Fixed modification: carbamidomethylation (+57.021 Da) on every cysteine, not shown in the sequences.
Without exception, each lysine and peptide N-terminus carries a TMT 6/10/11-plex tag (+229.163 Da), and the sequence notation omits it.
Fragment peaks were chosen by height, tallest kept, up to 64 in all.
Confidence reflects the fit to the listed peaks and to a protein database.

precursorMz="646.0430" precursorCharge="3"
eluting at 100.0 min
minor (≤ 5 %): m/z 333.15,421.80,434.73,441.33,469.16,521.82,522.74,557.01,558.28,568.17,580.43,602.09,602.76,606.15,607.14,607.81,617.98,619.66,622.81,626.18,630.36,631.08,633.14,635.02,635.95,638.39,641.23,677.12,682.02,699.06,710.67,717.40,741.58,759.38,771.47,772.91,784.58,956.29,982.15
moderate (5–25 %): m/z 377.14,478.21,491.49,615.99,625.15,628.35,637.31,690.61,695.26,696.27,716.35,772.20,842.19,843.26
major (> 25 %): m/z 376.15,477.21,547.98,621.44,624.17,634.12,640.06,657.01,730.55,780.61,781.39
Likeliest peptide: IHCLDILFAFTK
Estimated probability: 99%
Formula: C86[13C]8H148N18[15N]2O21S; Cleavages seen: 7 of 11; Neutral mass: 1935.107 Da
Peaks accounted for: 376.15: y1+, 477.21: y2+, 624.17: y3+, 695.26: y4+, 842.19: y5+, 434.73: b5++, 491.49: b6++, 547.98: b7++, 621.44: b8++, 657.01: b9++, 730.55: b10++, 781.39: b11++, 606.15: y3-H2O+, 772.20: b11-H2O++ or b11-NH3++, 625.15: y3+ isotope, 696.27: y4+ isotope

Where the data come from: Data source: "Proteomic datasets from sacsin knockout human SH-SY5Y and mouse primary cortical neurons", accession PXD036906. Sample species: Mus musculus. Proteins were proteolysed with trypsin. Peptides were fragmented with CID. Fragment tolerance: 0.5 m/z.